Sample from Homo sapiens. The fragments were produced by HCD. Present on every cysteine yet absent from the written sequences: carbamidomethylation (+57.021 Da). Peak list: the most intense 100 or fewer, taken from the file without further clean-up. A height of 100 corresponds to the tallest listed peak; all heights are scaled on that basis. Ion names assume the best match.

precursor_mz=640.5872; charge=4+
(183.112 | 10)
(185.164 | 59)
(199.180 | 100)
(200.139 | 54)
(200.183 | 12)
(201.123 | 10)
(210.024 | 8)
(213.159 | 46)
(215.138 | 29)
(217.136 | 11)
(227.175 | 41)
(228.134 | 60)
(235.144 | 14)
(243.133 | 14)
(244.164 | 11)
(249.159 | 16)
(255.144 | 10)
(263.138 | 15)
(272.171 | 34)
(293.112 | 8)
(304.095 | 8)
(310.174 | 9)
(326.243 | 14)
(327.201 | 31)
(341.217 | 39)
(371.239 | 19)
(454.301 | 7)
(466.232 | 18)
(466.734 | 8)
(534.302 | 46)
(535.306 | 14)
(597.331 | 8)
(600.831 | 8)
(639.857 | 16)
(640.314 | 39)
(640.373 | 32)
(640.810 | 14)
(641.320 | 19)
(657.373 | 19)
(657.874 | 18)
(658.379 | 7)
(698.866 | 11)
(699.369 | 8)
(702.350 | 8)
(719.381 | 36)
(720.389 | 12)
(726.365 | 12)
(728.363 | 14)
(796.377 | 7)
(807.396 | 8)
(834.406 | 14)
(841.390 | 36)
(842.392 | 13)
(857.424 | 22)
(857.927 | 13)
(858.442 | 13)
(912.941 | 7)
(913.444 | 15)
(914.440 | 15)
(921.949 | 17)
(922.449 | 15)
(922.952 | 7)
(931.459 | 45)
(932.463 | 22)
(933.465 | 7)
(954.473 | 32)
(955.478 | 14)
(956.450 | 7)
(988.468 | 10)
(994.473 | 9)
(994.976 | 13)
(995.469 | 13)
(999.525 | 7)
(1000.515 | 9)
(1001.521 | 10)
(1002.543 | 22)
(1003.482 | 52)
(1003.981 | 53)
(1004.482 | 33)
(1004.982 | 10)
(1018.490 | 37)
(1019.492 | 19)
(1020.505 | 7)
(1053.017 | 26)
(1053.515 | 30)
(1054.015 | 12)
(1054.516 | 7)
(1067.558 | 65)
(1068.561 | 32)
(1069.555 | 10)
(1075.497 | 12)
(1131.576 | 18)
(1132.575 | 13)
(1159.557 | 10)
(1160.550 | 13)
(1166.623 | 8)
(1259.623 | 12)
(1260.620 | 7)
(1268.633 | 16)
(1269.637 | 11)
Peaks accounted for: 272.171 -> y2, 371.239 -> y3, 534.302 -> y4, 719.381 -> y6, 834.406 -> y7, 931.459 -> y8, 466.232 -> y8(2+), 1018.490 -> y9, 1131.576 -> y10, 1268.633 -> y11, 698.866 -> y12(2+), 857.424 -> y15(2+), 921.949 -> y16(2+), 1003.482 -> y17(2+), 1053.017 -> y18(2+), 702.350 -> y18(3+), 227.175 -> b2, 341.217 -> b3, 454.301 -> b4, 255.144 -> y2-NH3, 913.444 -> y8-H2O, 914.440 -> y8-NH3, 994.473 -> y17-H2O(2+), 994.976 -> y17-NH3(2+), 199.180 -> a2, 183.112 -> int(LS-H2O), 185.164 -> int(LV-CO), 200.139 -> int(LN-CO), 201.123 -> int(LS), 213.159 -> int(LV), 228.134 -> int(LN), 235.144 -> int(VY-CO), 263.138 -> int(VY), 293.112 -> int(YE), 327.201 -> int(NLV), 200.183 -> a2 isotope, 466.734 -> y8(2+) isotope, 535.306 -> y4 isotope, 699.369 -> y12(2+) isotope, 720.389 -> y6 isotope, 857.927 -> y15(2+) isotope, 922.449 -> y16(2+) isotope, 922.952 -> y16(2+) 2nd isotope, 932.463 -> y8 isotope, 933.465 -> y8 2nd isotope, 995.469 -> y17-NH3(2+) isotope, 1003.981 -> y17(2+) isotope, 1004.482 -> y17(2+) 2nd isotope, 1004.982 -> y17(2+) 3rd isotope, 1019.492 -> y9 isotope, 1053.515 -> y18(2+) isotope, 1054.015 -> y18(2+) 2nd isotope, 1054.516 -> y18(2+) 3rd isotope, 1132.575 -> y10 isotope, 1269.637 -> y11 isotope
Best candidate: LLNLVYETTDKHLSPDGQYVPR picked at isotope +1
Confidence: 0.90
Modified residues: none; Elemental formula: C115H180N30O36; Theoretical neutral mass: 2557.3177 Da; Organism: Homo sapiens; Residues the ladder does not order: T8-D10, G17-Q18, P21-R22